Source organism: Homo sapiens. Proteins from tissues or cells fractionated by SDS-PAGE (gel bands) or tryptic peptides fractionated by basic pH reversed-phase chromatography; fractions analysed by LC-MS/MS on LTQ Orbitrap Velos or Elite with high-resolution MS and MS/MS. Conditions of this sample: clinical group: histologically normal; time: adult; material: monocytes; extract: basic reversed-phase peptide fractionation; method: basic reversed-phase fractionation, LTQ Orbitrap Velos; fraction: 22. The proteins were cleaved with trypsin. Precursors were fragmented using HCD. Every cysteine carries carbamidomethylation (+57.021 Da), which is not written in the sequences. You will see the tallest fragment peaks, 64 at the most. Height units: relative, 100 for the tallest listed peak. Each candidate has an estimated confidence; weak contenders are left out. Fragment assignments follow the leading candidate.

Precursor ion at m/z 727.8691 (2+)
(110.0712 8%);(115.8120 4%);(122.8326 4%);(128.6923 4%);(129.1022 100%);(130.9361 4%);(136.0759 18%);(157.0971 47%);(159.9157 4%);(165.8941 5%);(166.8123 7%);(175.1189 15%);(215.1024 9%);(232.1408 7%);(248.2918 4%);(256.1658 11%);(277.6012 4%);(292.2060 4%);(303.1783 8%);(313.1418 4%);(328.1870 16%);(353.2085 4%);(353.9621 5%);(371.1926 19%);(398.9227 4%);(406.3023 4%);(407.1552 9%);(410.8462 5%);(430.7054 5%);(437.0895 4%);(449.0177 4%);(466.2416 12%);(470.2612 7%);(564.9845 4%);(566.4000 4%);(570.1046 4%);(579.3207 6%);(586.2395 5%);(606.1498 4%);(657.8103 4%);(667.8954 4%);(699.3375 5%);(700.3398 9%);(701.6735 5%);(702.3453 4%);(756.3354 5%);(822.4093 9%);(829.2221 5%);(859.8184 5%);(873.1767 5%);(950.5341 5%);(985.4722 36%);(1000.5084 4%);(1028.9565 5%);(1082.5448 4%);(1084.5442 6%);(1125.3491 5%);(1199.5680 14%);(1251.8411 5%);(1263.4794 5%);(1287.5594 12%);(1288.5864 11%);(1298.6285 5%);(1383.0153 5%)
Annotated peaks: 175.1189 y1 +R, 232.1408 y2 +G, 303.1783 y3 +A, 466.2416 y4 +Y, 579.3207 y5 +L, 822.4093 y7 +EN, 985.4722 y8 +Y, 1084.5442 y9 +V, 1199.5680 y10 +D, 1298.6285 y11 +V, 157.0971 b1 +(carb)-I, 256.1658 b2 +V, 371.1926 b3 +D, 470.2612 b4 +V, 129.1022 a1, 215.1024 int. VD, 407.1552 int. YEN, 136.0759 Imm-Y
Rank 1: (carb)-IVDVYENLYAGR
Confidence: 99%
Mods: carbamylation on the N-terminus
Molecular formula: C65H99N17O21
Precursor mass error: +2.4 ppm
Explained intensity: 58%
From protein: MAP kinase-activated protein kinase 2 (MAPKAPK2, P49137)
Taxon: Homo sapiens